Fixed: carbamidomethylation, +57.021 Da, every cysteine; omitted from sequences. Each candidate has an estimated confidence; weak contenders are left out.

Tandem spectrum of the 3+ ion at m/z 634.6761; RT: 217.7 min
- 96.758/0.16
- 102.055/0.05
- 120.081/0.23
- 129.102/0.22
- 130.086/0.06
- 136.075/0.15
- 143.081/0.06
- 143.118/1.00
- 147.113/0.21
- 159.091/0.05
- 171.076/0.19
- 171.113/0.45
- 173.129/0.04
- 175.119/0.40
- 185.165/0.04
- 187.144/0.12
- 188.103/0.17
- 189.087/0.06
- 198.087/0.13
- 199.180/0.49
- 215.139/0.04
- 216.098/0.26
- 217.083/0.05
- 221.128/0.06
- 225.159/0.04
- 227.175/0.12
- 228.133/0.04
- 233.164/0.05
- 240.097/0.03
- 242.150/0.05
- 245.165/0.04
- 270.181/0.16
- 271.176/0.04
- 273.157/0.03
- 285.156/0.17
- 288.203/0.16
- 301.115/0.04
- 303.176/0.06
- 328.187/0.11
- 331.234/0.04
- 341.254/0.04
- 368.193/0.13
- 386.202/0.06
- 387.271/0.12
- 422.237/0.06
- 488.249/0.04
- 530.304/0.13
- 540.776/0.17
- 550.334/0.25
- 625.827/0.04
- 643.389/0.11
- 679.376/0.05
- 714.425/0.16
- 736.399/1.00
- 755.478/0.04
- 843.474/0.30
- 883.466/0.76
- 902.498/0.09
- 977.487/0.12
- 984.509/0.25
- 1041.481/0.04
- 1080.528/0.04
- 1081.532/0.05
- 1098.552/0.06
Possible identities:
- IGVVGAGIEGM[+15.9949]STAINIQR 0.90
Mods: oxidation on M11
Formula: C80H140N24O27S
Error: +1.3 ppm
Matched intensity: 27%
Cleavages seen: 8 of 18
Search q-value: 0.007
Protein match: FAD dependent oxidoreductase domain-containing protein (TRIADDRAFT_64116, B3S2T6)
Order taken from the database: I1-G2, V4-M11, S12-T13, N16-I17
Explained peaks:
175.119 y1
303.176 y2
530.304 y4
643.389 y5
714.425 y6
902.498 y8
171.113 b2
270.181 b3
143.118 a2
228.133 VGA internal
242.150 AGI internal
102.055 E immonium
Likely also present: GLNTFGEYVIR/2 at m/z 634.84, with b3 285.156, y2 288.203, b4 386.202, y3 387.271, y4 550.334, y5 679.376, y6 736.399, y7 883.466, y8 984.509, y9 1098.552

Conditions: The sample was taken from Trichoplax sp. H2. Recorded for this sample: material: whole animals. Digested with trypsin. For these measurements the instrument was Q Exactive and fragmentation was done by HCD.